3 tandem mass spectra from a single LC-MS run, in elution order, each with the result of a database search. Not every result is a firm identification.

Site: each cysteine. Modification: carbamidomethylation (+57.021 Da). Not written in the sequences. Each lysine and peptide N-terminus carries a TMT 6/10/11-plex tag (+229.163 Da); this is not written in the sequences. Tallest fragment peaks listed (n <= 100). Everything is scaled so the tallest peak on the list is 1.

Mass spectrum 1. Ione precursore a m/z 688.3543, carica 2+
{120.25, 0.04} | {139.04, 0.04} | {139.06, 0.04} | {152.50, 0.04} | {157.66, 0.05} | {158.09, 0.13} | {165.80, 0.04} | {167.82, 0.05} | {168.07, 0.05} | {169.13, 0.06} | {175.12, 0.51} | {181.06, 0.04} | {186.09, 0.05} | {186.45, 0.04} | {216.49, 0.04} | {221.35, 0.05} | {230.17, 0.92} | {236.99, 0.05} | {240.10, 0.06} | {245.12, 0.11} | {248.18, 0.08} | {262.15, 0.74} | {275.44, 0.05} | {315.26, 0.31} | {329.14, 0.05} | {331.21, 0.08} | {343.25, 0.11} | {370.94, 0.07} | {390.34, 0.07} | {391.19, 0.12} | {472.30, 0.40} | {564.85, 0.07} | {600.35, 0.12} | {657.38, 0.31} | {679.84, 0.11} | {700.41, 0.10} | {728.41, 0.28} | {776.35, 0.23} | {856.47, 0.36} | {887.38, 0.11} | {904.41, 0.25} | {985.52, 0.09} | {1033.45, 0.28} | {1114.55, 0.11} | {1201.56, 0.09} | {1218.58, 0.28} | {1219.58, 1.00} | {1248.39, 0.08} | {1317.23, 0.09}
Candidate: LEQGAQEESR (confident, 99%)
Modified residues: only the fixed ones | Calculated monoisotopic mass: 1374.6942 Da | Share of listed intensity explained: 69% | Cleavages seen: 9 of 9 | Cleavage: one end was not made by the enzyme
Fragment assignments:
* 158.09 = y1-NH3
* 175.12 = y1
* 186.09 = QG internal
* 230.17 = cleaved tag
* 245.12 = y2-NH3
* 262.15 = y2
* 315.26 = a1
* 329.14 = AQE internal
* 343.25 = b1
* 391.19 = y3
* 472.30 = b2
* 600.35 = b3
* 657.38 = b4
* 679.84 = precursor-NH3^2
* 700.41 = a5
* 728.41 = b5
* 776.35 = y7
* 856.47 = b6
* 887.38 = y8-NH3
* 904.41 = y8
* 985.52 = b7
* 1033.45 = y9
* 1114.55 = b8

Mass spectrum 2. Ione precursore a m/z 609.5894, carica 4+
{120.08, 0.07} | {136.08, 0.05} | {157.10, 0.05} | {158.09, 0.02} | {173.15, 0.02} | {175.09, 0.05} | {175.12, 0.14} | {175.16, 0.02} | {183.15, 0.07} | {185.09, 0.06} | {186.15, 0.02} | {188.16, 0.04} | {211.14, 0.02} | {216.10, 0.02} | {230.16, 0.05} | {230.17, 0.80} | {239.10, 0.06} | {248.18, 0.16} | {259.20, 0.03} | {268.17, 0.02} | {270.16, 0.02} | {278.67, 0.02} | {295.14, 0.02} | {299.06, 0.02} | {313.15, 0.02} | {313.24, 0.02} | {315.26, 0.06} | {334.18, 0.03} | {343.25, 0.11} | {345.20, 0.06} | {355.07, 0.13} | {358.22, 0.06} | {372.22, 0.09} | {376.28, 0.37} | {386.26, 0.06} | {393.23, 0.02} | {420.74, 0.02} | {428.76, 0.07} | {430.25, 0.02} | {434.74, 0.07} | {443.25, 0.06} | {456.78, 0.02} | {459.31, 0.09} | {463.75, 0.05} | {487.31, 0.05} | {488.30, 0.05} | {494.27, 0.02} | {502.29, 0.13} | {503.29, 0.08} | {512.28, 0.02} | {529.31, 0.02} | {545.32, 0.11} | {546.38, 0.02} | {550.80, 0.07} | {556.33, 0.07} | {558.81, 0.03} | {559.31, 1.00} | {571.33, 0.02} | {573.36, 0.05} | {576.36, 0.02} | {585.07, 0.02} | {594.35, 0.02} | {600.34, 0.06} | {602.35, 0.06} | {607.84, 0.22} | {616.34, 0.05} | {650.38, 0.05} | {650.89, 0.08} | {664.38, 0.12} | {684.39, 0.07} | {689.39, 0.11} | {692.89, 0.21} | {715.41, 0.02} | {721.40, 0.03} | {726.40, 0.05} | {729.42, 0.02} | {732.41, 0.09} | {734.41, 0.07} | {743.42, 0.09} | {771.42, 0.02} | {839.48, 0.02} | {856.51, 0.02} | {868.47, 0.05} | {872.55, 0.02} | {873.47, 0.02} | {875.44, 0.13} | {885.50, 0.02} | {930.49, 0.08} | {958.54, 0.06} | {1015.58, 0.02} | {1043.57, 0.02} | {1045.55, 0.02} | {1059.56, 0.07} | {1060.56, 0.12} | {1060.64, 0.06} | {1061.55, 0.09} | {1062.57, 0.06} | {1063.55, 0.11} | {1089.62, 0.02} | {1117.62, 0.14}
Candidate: VREEIFNPLGTPSQNM[Oxidation]K isolated at M+1 (likely, 80%); VREEIFNPLGTP[Oxidation]SQNMK isolated at M+1 (unlikely, 10%)
Same sequence; the site is what is uncertain.
Fragment assignments, taking the likeliest candidate:
* 120.08 = immonium F
* 230.17 = cleaved tag
* 268.17 = PLG internal
* 295.14 = PSQ-H2O internal
* 313.15 = PSQ internal
* 372.22 = b4^2
* 376.28 = y1
* 428.76 = b5^2
* 459.31 = y2-CH4SO
* 502.29 = b6^2
* 550.80 = b7-NH3^2
* 559.31 = b7^2
* 573.36 = y3-CH4SO
* 607.84 = b8^2
* 664.38 = b9^2
* 684.39 = b10-NH3^2
* 692.89 = b10^2
* 726.40 = b4-NH3
* 734.41 = b11-H2O^2
* 839.48 = b5-NH3
* 856.51 = b5
* 885.50 = y6-CH4SO
* 1043.57 = y8-CH4SO
* 1089.62 = a7
* 1117.62 = b7

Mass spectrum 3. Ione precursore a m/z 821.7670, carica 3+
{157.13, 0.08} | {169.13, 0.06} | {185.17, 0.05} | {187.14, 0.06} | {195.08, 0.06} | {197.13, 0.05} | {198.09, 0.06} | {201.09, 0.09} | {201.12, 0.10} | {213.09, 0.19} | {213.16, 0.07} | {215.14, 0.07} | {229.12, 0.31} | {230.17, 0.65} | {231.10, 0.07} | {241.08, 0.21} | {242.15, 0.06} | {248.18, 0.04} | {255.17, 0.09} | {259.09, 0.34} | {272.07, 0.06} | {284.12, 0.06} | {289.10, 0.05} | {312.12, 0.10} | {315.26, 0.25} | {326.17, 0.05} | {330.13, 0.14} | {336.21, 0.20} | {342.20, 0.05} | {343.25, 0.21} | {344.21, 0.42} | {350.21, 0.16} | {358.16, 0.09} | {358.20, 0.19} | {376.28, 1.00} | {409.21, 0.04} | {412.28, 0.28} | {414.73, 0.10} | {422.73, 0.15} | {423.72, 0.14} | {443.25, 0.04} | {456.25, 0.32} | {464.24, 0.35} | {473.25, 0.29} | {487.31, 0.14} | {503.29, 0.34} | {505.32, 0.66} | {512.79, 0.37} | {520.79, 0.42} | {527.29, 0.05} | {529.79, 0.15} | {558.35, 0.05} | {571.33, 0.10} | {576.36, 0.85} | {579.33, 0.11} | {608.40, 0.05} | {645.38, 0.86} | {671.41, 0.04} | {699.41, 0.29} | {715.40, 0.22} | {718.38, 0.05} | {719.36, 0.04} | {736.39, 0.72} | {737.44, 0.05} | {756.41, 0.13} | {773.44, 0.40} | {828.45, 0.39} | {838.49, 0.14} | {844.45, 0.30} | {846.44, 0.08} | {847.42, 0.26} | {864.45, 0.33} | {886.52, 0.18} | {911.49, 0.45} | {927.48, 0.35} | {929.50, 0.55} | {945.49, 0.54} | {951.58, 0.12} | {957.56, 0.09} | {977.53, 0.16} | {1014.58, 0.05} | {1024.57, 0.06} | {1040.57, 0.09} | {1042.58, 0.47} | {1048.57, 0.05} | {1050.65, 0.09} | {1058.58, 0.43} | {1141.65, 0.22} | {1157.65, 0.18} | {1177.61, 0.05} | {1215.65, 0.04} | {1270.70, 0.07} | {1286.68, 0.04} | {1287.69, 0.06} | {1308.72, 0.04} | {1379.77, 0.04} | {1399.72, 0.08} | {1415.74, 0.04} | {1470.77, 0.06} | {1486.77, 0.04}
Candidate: ICP[Oxidation]VETLVEEAIQCAEK (likely, 70%)
Fragment assignments:
* 230.17 = cleaved tag
* 312.12 = EEA-H2O internal
* 315.26 = a1
* 330.13 = EEA internal
* 342.20 = LVE internal
* 343.25 = b1
* 358.16 = VEE internal
* 376.28 = y1
* 423.72 = y5-H2O^2
* 443.25 = VETL internal
* 487.31 = y2-H2O
* 503.29 = b2
* 505.32 = y2
* 558.35 = y3-H2O
* 576.36 = y3
* 715.40 = b4
* 718.38 = y4-H2O
* 719.36 = y4-NH3
* 736.39 = y4
* 844.45 = b5
* 846.44 = y5-H2O
* 847.42 = y5-NH3
* 864.45 = y5
* 927.48 = b6-H2O
* 945.49 = b6
* 977.53 = y6
* 1040.57 = b7-H2O
* 1048.57 = y7
* 1058.58 = b7
* 1157.65 = b8
* 1177.61 = y8
* 1286.68 = b9
* 1287.69 = b9 M+1
* 1415.74 = b10
* 1486.77 = b11

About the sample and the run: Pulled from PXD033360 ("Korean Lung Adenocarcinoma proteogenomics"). The sample comes from Homo sapiens. Conditions of this sample: material: lung tissue; clinical group: never-smoker lung adenocarcinoma without EGFR or ALK alteration; extract: tryptic peptides, high-pH reversed-phase fraction, global proteome; fraction: 12. Cleaved with trypsin. Setup: Q Exactive, HCD.